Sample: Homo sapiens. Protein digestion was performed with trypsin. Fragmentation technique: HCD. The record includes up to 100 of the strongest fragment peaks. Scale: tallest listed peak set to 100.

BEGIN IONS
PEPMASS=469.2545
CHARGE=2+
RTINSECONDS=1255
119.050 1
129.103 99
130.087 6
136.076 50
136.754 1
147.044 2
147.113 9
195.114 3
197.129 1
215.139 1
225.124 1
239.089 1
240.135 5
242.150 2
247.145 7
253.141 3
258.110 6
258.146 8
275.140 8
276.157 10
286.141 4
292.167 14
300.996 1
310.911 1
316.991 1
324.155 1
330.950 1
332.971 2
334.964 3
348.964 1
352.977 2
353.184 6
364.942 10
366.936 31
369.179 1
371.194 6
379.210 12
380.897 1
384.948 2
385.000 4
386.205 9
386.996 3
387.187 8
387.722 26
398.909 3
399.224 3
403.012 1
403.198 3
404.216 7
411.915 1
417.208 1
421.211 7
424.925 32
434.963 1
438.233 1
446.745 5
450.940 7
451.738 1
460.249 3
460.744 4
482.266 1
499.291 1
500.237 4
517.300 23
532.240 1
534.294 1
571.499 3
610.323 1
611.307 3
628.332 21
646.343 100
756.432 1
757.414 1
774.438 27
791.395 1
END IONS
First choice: YKELQEK
Conf.: 0.99
Could also be: none
Modified residues: none
Elemental formula: C42H68N10O14
Mass error: +3.0 ppm
Intensity explained: 75%
Bond coverage: 6 of 6
Source protein: Coiled-coil domain-containing protein 91 (CCDC91, Q7Z6B0)
Species: Homo sapiens
Neutral mass: 936.494 Da
Peaks accounted for:
- y1-18, 129.103
- y1-17, 130.087
- imm(Y), 136.076
- y1, 147.113
- int. LQ, 242.150
- int. QE, 258.110
- y2-18, 258.146
- b2-17, 275.140
- y2, 276.157
- b2, 292.167
- int. ELQ-18, 353.184
- int. ELQ, 371.194
- y6-17(2+), 379.210
- y3-18, 386.205
- y3-17, 387.187
- y6(2+), 387.722
- b3-18, 403.198
- y3, 404.216
- b3, 421.211
- parent-18(2+), 460.249
- parent-17(2+), 460.744
- y4-18, 499.291
- int. ELQE, 500.237
- y4, 517.300
- b4, 534.294
- y5-18, 628.332
- y5, 646.343
- y6-18, 756.432
- y6-17, 757.414
- y6, 774.438
- b6, 791.395